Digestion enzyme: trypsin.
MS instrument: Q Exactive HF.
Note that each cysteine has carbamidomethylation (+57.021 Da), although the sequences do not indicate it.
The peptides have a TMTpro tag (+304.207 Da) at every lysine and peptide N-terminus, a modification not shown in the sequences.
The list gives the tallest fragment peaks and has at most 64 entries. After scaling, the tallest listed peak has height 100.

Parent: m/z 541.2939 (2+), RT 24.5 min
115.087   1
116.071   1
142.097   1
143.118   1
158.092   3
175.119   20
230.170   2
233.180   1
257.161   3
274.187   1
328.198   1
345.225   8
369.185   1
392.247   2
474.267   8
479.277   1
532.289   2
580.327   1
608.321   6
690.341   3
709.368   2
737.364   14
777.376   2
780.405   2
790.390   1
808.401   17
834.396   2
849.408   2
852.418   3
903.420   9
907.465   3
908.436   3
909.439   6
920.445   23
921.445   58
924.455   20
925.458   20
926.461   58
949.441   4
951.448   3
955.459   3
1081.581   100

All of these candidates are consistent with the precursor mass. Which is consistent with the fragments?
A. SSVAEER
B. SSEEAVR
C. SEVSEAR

It's B: SSEEAVR.

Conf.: near certain
Annotation: 1081.581 parent | 175.119 y1 | 808.401 b5 | 737.364 b4 | 345.225 y3 | 474.267 y4 | 608.321 b3 | 158.092 y1-NH3 | 257.161 y2-NH3 | 907.465 b6 | 690.341 y6 | 709.368 a4 | 532.289 parent-H2O 2+ | 392.247 b1 | 780.405 a5 | 479.277 b2 | 274.187 y2 | 580.327 a3 | 790.390 b5-H2O | 328.198 y3-NH3